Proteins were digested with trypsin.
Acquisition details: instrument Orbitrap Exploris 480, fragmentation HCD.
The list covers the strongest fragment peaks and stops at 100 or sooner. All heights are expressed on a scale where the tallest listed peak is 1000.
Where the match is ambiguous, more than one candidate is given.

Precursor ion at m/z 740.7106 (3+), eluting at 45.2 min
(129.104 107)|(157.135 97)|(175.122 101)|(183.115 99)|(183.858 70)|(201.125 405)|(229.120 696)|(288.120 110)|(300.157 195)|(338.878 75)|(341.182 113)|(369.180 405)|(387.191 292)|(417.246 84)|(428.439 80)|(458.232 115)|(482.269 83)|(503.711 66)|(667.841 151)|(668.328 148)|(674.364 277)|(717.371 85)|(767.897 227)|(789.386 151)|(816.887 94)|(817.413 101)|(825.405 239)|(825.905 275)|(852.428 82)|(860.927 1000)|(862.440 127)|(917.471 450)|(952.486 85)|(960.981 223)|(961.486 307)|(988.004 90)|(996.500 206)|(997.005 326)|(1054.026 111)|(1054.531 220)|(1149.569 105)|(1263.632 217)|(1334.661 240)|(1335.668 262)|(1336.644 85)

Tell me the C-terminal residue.
R (arginine).

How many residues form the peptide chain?
20 residues long.

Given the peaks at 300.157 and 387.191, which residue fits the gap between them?
Gap 87.034: serine (S), residue mass 87.032.

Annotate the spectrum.
y1+ = 175.122 | a2+ = 201.125 | b2+ = 229.120 | int ADT = 288.120 | b3+ = 300.157 | b4-H2O+ = 369.180 | b4+ = 387.191 | y3+ = 417.246 | b5-H2O+ = 482.269 | y11++ = 667.841 | b7-H2O+ = 668.328 | y5+ = 674.364 | y12++ = 717.371 | y13++ = 767.897 | y6+ = 789.386 | y14-NH3++ = 816.887 | y14++ = 825.405 | y14++ 13C = 825.905 | y15-NH3++ = 852.428 | y15++ = 860.927 | y7+ = 917.471 | y17-NH3++ = 952.486 | y17++ = 960.981 | y17++ 13C = 961.486 | y18-NH3++ = 988.004 | y18++ = 996.500 | y18++ 13C = 997.005 | y19++ = 1054.026 | b11-NH3+ = 1054.531 | y9+ = 1149.569 | y10+ = 1263.632 | y11+ = 1334.661 | y11+ 13C = 1335.668

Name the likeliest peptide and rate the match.
LDASIADTVANTMKDWAIER [99%]

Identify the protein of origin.
Glutamine synthetase type III (C3Y92_15645, A0A4P6HNE3, Solidesulfovibrio carbinolicus), residues 67 to 86.

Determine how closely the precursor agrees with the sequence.
Calc. m/z 740.7037, error +9.3 ppm.